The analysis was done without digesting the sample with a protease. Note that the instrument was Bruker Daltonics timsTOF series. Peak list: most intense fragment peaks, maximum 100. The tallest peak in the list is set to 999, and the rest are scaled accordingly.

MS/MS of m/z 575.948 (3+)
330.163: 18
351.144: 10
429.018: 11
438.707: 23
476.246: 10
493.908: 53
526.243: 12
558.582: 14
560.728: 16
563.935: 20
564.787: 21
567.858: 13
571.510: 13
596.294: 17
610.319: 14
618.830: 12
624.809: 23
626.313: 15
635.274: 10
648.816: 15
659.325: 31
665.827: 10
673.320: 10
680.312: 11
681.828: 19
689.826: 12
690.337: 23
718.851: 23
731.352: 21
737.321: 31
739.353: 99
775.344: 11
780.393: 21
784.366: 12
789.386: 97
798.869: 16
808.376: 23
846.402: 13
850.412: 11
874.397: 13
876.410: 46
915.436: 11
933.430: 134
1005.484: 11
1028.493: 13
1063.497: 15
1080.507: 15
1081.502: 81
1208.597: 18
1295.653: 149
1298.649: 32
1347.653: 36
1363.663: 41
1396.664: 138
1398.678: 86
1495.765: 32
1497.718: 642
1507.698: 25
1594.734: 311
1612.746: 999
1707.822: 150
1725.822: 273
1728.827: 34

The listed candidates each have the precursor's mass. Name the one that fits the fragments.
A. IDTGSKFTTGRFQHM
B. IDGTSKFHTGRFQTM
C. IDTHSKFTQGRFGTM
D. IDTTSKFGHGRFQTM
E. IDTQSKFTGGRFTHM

Answer: D, IDTTSKFGHGRFQTM.

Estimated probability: 0.99
Marked peaks:
y6 739.35
y7 876.41
y7++ 438.71
y8 933.43
y9 1080.51
y10 1208.60
y11 1295.65
y12 1396.66
y13 1497.72
y14 1612.75
b3 330.16
b8 850.41
b12 1347.65
y8-H2O 915.44
y10-NH3++ 596.29
y12-H2O++ 689.83
y12-NH3++ 690.34
y14-H2O 1594.73
b12-NH3++ 665.83
b14-NH3++ 780.39
p 1725.82